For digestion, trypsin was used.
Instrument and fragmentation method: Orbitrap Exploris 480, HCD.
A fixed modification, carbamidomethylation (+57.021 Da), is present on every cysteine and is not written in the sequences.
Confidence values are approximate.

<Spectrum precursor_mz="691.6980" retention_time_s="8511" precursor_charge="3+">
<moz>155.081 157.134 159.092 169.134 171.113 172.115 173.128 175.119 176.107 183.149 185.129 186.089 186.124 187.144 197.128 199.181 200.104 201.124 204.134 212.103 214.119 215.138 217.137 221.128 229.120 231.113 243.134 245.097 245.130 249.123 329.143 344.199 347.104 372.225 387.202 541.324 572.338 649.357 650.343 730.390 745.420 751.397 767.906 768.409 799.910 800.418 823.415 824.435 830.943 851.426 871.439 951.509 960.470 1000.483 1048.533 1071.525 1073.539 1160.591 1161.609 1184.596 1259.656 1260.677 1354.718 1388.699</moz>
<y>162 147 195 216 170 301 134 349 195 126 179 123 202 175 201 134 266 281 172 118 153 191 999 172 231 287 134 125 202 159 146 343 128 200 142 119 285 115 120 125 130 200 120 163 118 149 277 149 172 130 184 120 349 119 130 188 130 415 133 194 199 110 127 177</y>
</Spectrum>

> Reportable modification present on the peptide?
Yes, it carries oxidation on M6.

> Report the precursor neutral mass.
2072.072 Da, obtained as 3 × (m/z − 1.00728).

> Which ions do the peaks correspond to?
y7 at 871.439; y8 +E at 1000.483; y9 +A at 1071.525; y10 +I at 1184.596; y11++ +L at 649.357; y12 +G at 1354.718; y14++ +PM[+15.9949] at 799.910; b2 +FT at 249.123; b5 +LLP at 572.338; y14-CH4SO++ at 767.906; b2-H2O at 231.113; b3-H2O at 344.199; a2 at 221.128; y14-CH4SO++ iso1 at 768.409; y14++ iso1 at 800.418

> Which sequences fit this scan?
- FTLLPM[+15.9949]GLIAEHDLDLMK (99%)

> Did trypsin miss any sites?
No, none.

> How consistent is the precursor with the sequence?
That is an error of +1.7 ppm, since the calculated m/z is 691.6968.